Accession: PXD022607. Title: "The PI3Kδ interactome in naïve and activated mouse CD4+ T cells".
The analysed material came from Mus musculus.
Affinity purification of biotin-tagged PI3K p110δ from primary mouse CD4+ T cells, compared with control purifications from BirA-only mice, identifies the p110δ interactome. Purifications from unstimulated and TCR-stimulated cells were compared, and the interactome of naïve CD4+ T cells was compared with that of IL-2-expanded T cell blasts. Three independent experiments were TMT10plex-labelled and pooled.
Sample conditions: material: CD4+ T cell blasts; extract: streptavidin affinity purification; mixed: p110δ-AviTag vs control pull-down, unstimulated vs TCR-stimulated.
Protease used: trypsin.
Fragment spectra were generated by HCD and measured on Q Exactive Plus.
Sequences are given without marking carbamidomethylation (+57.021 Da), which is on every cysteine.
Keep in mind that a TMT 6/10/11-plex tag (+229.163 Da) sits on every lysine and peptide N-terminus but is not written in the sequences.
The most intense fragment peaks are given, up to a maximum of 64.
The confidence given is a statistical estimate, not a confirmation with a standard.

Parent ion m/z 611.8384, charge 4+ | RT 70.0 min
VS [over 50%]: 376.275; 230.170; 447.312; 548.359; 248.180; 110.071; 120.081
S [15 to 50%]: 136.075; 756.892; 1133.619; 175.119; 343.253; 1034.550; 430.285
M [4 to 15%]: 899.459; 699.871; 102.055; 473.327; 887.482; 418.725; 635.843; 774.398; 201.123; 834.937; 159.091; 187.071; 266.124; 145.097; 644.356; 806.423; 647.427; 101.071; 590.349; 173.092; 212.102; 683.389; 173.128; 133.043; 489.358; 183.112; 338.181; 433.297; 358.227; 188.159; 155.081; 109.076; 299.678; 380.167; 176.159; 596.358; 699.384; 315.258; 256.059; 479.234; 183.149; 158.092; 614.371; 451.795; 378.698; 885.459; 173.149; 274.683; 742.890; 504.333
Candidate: ISPSCLFVHQNVGEVTAK, 99%
Modified residues: only the fixed ones
Precursor error: -2.2 ppm
Intensity explained: 73%
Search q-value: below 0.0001
Protein match: Interferon-induced very large GTPase 1 (Gvin1, Q80SU7)
Residues: 1610-1627
Organism: Mus musculus
Observed mass: 2443.324 Da
Ion assignments: {"376.275": "y_1", "447.312": "y_2", "548.359": "y_3", "274.683": "y_3^2", "647.427": "y_4", "343.253": "b_1", "430.285": "b_2", "614.371": "b_4", "774.398": "b_5", "887.482": "b_6", "1034.550": "b_7", "1133.619": "b_8", "635.843": "b_9^2", "699.871": "b_10^2", "756.892": "b_11^2", "806.423": "b_12^2", "834.937": "b_13^2", "899.459": "b_14^2", "596.358": "b_4-18", "315.258": "a_1", "145.097": "int TA-28", "155.081": "int TA-18", "173.092": "int TA", "173.128": "int VT-28", "183.112": "int VT-18", "187.071": "int GE", "201.123": "int VT", "266.124": "int HQ", "380.167": "int HQN", "479.234": "int VHQN", "101.071": "Imm-Q", "102.055": "Imm-E", "110.071": "Imm-H", "120.081": "Imm-F", "133.043": "Imm-C(cam)", "230.170": "cleaved tag"}